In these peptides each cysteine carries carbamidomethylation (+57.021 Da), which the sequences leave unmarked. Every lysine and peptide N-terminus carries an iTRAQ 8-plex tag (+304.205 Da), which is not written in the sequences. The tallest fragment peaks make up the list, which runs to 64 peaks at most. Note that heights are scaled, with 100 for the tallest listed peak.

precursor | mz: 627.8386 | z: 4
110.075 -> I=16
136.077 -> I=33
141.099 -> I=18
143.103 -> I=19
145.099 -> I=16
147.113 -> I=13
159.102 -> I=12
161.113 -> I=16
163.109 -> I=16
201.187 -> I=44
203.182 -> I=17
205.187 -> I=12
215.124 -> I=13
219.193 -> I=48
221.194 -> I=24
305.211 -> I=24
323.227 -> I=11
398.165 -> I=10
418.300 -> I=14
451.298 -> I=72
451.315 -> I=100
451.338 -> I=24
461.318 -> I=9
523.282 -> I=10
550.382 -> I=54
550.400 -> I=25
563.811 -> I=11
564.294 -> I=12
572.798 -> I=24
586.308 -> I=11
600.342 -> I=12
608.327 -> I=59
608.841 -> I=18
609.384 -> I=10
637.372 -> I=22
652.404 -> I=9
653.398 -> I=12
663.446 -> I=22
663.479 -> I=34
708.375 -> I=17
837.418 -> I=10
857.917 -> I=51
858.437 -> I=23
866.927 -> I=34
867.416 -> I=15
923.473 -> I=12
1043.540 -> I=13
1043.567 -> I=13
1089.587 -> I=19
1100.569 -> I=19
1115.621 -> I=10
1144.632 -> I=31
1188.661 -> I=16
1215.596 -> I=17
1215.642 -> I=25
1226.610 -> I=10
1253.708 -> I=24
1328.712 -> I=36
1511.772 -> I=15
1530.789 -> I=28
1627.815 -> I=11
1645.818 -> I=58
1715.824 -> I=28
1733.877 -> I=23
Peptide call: GERPMPATALSDDSILVK
ID confidence: 0.99
Modifications: only the fixed ones | Molecular formula: C95[13C]14H186N28[15N]2O34S | Theoretical neutral mass: 2507.3879 Da | Matched intensity: 47% | Bond coverage: 11 of 17 | From protein: Protein SIEVE ELEMENT OCCLUSION B (Ahy_B06g084952, A0A444YT61) | Location: 16-33 | Organism: Arachis hypogaea | Observed mass: 2507.325 Da
Explained peaks: 305.211 cleaved tag, 451.315 y1, 550.382 y2, 563.811 b8-H2O 2+, 564.294 b8-NH3 2+, 572.798 b8 2+, 608.327 b9 2+, 663.479 y3, 708.375 b11 2+, 857.917 b14-H2O 2+, 858.437 b5-NH3, 866.927 b14 2+, 867.416 b14 2+ isotope, 923.473 b15 2+, 1043.567 b7, 1144.632 b8, 1215.642 b9, 1328.712 b10, 1530.789 b12, 1627.815 b13-H2O, 1645.818 b13, 1715.824 b14-NH3

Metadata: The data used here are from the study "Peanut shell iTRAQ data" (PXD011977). The sample is from Arachis hypogaea. Recorded for this sample: run type: fraction series; material: shell; extract: high-pH reversed-phase peptide fraction; itraq channels: mixed treatment conditions. Cleavage enzyme: trypsin. MS instrument: TripleTOF 5600.